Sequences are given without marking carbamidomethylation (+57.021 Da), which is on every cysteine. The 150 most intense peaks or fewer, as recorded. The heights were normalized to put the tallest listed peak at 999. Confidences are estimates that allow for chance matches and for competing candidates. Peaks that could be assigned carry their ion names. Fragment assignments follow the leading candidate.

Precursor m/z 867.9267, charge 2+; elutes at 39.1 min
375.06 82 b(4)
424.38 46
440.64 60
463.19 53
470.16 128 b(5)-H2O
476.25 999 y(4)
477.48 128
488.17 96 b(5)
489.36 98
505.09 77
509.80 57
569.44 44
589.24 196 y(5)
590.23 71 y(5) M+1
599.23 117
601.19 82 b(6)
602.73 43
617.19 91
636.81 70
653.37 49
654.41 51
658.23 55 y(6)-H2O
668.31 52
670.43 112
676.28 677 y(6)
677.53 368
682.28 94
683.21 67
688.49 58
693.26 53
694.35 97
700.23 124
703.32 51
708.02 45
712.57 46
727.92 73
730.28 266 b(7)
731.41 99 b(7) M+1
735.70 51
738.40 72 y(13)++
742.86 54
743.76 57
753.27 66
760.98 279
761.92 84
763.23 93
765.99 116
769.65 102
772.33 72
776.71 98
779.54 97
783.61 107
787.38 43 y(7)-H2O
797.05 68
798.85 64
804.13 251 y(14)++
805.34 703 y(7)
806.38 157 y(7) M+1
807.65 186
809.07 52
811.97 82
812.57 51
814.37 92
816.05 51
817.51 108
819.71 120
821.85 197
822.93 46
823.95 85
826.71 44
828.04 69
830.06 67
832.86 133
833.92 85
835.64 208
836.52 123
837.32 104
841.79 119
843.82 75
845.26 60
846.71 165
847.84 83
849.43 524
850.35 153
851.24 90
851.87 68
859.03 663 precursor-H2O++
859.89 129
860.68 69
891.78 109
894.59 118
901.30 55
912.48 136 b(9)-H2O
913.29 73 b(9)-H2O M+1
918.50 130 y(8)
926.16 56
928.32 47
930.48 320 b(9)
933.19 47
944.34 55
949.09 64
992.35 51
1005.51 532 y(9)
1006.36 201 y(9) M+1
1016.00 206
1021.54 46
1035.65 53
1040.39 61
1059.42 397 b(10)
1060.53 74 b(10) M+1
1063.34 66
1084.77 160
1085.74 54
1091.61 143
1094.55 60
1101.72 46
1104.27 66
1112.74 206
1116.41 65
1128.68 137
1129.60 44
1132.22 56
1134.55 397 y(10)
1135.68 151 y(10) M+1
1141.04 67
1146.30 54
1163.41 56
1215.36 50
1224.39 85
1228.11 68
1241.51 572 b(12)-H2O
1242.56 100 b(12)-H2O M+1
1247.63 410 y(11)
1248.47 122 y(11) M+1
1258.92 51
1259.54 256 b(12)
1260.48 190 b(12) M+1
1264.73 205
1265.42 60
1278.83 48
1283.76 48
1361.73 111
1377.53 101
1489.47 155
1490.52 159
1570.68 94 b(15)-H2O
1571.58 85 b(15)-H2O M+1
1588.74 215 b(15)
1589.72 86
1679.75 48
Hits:
1. GAMDIIESIESLN[+0.9840]DVK	fairly confident, 95%
Modified residues: deamidation on N13
Monoisotopic mass: 1733.8393 Da
Precursor mass error: -0.3 ppm
Matched intensity: 46%
Bonds covered: 12 of 15
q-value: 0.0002
Precursor neutral mass: 1733.839 Da
Order not shown by the fragments: G1-A2, N13-V15

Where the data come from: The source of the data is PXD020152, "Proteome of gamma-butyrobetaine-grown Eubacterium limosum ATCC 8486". Sample origin: Eubacterium limosum. Sample details: strain: ATCC 8486; genome: CP019962.1; material: cells; treatment: gamma-butyrobetaine as growth substrate; dose: 50 mM; medium: defined anaerobic low salt medium. Enzymatic digestion was performed using trypsin. The peptides were measured on Orbitrap Fusion. Expect fragment mass errors of up to 0.5 m/z.